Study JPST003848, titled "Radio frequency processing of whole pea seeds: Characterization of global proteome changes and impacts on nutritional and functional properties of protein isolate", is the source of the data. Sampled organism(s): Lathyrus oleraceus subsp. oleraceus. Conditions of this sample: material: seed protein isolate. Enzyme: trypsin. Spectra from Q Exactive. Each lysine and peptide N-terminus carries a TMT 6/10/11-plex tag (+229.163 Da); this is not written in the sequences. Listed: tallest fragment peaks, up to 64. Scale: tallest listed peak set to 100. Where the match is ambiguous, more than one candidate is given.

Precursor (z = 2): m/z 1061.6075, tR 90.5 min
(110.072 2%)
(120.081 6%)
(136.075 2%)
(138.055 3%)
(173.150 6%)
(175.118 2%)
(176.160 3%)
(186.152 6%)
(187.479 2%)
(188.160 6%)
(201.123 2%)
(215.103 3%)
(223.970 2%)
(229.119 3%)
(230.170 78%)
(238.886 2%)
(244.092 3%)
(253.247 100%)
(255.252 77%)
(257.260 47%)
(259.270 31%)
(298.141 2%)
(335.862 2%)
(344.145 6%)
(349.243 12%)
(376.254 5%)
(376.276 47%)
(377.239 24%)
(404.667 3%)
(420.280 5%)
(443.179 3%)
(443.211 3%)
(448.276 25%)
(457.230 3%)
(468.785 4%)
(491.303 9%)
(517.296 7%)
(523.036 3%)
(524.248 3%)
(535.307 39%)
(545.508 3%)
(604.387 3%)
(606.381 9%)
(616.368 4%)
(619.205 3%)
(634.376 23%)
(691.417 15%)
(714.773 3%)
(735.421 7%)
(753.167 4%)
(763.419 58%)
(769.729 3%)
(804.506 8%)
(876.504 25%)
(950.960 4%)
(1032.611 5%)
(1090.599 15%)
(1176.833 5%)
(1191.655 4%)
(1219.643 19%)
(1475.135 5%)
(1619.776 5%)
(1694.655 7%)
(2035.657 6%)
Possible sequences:
1. FASVEIVDEVISLDK	0.99
Modified residues: only the fixed ones; Formula: C91[13C]8H162N18[15N]2O30; Monoisotopic mass: 2121.1975 Da; Mass error: +1.4 ppm; Protein match: serine--tRNA ligase (KIW84_064047, A0A9D5AAJ3); Position in protein: 26-40; Species: Pisum sativum; Neutral mass: 2121.200 Da; Stretches of unproven order: V7-D8
What each peak is:
F immonium 120.08
int. IS 201.12
int. VD 215.10
int. VE 229.12
intact tag 230.17
int. VDE 344.15
a1 349.24
y1 376.28
b1 377.24
a2 420.28
int. VDEV 443.21
b2 448.28
int. EIVD 457.23
y2 491.30
b3-H2O 517.30
b3 535.31
y3 604.39
a4 606.38
b4-H2O 616.37
b4 634.38
y4 691.42
a5 735.42
b5 763.42
y5 804.51
b6 876.50
y7 1032.61
b8 1090.60
b9 1219.64